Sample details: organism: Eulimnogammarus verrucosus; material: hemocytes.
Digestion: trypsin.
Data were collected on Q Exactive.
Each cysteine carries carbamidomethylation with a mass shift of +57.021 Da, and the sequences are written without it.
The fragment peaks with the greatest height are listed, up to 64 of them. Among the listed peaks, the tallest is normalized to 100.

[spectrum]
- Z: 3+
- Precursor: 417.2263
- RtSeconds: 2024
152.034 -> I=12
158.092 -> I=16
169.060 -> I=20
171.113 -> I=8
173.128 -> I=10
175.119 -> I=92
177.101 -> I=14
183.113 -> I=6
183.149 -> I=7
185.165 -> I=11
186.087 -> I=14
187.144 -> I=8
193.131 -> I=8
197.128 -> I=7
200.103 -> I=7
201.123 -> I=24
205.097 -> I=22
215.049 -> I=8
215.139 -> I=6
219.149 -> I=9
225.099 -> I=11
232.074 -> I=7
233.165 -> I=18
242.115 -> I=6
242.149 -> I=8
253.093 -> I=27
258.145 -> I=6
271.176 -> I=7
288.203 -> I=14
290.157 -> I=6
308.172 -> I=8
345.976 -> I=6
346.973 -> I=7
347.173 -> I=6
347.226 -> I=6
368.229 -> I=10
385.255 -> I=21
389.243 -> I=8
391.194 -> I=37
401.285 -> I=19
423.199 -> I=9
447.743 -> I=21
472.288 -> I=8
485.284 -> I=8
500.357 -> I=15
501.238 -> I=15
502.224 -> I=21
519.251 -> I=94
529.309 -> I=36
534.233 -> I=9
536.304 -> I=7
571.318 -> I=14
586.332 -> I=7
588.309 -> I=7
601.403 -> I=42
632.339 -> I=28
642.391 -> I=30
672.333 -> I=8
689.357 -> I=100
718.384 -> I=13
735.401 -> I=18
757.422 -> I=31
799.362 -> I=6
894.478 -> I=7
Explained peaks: [(175.119, "y(1)"), (288.203, "y(2)"), (385.255, "y(3)"), (193.131, "y(3)++"), (472.288, "y(4)"), (529.309, "y(5)"), (642.391, "y(6)"), (757.422, "y(7)"), (894.478, "y(8)"), (447.743, "y(8)++"), (186.087, "b(2)"), (271.176, "y(2)-NH3"), (368.229, "y(3)-NH3"), (588.309, "y(11)-NH3++"), (169.060, "b(2)-NH3"), (158.092, "a(2)"), (242.115, "GSP internal"), (258.145, "IGS internal"), (308.172, "AVH internal"), (423.199, "AVHD internal")]
Candidate sequences:
1) GQAVHDIGSPIR | 0.99
Formula: C53H88N18O17
Calculated monoisotopic mass: 1248.6575 Da
Precursor mass error: -0.3 ppm
Bonds covered: 9 of 11